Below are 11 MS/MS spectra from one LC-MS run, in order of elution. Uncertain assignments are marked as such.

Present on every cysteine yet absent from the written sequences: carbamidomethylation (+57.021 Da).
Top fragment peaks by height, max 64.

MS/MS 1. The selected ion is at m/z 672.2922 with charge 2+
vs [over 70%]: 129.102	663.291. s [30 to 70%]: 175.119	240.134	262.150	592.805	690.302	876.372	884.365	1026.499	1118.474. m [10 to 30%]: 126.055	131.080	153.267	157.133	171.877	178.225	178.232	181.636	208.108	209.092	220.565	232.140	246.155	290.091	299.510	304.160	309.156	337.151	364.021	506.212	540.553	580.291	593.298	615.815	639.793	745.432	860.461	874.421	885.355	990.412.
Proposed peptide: QPGANGEGEEEAR
Conf.: 98%
Intensity explained: 33%
Order not shown by the fragments: Q1-P2, G3-A4, G6-E7, G8-E11
Fragment annotation:
mz,ion
663.291,parent-H2O^2+
690.302,y6
876.372,y8
1118.474,y11
175.119,y1
990.412,y9
208.108,b2-H2O
337.151,b4-NH3
209.092,b2-NH3
246.155,y2

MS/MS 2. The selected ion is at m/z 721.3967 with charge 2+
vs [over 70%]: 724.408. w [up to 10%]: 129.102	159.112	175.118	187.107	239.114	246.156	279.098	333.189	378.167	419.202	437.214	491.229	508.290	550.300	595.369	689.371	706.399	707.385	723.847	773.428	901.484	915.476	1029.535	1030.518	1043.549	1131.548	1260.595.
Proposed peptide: unidentified

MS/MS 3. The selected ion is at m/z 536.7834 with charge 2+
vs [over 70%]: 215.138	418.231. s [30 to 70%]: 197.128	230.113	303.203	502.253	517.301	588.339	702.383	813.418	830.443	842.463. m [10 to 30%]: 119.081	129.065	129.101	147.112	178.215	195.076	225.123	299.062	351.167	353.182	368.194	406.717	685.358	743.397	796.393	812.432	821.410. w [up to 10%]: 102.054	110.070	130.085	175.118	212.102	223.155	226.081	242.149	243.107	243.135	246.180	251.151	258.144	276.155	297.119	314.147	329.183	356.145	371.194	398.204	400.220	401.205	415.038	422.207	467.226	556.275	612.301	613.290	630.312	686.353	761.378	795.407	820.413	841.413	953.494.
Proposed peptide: TQVLQPEEK selected as M+1
Conf.: 90%
Intensity explained: 23%
Order not shown by the fragments: T1-Q2, P6-E7
Fragment annotation:
mz,ion
230.113,b2
502.253,y4
842.463,y7
147.112,y1
743.397,y6
129.101,y1-H2O
329.183,b3
613.290,y5-NH3
276.155,y2
356.145,int. PEE
130.085,y1-NH3
630.312,y5
258.144,y2-H2O
612.301,y5-H2O
102.054,immonium E
212.102,b2-H2O
953.494,y8-NH3

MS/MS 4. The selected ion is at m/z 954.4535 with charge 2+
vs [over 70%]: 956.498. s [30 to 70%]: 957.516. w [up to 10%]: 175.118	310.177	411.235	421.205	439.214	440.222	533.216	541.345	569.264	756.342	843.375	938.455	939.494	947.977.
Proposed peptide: unassigned

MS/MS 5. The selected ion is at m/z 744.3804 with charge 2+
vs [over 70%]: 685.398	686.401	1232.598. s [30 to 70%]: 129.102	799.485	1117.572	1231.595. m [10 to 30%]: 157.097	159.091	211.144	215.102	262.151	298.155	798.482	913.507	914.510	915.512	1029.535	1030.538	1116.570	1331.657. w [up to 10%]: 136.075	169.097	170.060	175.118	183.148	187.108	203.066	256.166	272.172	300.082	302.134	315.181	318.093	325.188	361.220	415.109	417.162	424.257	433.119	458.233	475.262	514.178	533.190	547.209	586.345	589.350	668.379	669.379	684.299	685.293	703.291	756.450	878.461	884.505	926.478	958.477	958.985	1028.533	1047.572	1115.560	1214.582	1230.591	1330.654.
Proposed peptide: no peptide assigned

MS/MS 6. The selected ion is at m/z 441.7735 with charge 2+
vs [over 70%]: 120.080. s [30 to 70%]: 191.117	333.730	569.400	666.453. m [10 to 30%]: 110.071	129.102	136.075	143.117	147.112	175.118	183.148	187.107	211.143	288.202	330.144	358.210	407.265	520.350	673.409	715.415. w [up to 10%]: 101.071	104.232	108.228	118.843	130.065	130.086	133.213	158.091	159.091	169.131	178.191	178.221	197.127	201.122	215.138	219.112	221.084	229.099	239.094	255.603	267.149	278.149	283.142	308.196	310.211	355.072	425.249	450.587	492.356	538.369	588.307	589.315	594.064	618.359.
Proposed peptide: none found

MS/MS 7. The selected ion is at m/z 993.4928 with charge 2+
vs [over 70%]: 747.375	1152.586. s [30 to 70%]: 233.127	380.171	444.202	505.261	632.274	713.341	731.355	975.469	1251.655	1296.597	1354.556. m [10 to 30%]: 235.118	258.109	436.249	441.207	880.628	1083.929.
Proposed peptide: unidentified

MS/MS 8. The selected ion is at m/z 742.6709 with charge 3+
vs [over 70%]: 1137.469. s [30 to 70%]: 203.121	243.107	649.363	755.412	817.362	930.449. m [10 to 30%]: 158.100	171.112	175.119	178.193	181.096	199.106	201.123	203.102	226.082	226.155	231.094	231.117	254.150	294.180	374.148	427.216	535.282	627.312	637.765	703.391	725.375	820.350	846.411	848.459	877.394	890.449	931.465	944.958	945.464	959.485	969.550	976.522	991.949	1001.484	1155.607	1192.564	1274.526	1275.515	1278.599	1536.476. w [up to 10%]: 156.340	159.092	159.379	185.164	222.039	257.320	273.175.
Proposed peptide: no reliable match

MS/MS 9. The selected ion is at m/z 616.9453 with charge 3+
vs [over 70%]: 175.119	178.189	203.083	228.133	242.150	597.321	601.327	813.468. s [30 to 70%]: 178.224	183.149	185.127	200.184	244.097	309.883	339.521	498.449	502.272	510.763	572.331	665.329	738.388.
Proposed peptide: no peptide assigned

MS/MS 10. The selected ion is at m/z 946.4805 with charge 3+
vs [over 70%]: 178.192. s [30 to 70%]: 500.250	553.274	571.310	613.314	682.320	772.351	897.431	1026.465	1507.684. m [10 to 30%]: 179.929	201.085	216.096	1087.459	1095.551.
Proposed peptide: MPTEAKNPDIKEINDDIISITHNTK
Conf.: 40%
Fragment annotation:
mz,ion
571.310,y10^2+
897.431,b16-H2O^2+
613.314,b11^2+
772.351,b7

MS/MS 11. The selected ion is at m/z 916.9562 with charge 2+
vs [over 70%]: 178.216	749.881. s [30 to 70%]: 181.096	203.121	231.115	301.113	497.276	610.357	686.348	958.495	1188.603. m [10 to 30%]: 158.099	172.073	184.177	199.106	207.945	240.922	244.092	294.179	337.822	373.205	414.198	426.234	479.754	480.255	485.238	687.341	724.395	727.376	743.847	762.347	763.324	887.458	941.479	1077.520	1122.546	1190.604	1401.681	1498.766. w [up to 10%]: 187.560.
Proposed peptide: none found

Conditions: Organism(s): Homo sapiens. Experimental condition: material: retinal pigment epithelium, organelle-enriched fraction; clinical group: early AMD (Minnesota Grading System stage 2). For digestion, trypsin was used. Acquired on Orbitrap Fusion Lumos.